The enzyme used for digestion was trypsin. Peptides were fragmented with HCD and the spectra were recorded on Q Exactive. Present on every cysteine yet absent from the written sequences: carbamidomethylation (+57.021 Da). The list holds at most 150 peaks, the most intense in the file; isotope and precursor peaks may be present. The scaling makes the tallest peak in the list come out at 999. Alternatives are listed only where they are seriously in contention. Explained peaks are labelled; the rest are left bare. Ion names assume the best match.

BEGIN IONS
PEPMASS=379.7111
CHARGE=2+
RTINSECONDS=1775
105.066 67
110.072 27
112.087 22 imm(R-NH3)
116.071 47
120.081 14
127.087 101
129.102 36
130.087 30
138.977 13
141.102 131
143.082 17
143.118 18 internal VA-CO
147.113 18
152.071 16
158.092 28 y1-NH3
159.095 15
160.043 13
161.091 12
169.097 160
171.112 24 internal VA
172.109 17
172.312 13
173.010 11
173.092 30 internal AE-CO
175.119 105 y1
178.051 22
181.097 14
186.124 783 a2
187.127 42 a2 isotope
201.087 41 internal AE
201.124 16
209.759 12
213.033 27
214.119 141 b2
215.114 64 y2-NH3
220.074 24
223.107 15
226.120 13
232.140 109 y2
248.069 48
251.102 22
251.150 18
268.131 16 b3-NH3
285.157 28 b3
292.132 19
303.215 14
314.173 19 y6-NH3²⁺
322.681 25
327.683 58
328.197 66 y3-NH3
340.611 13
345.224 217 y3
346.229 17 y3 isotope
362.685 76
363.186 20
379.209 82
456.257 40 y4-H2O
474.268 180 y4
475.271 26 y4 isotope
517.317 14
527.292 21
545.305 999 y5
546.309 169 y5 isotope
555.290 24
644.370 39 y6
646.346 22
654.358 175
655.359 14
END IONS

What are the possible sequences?
NVAEIGR (near certain)

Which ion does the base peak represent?
At m/z 545.305 the ion is y5, which denotes the last 5 residues (AEIGR), charge 1+.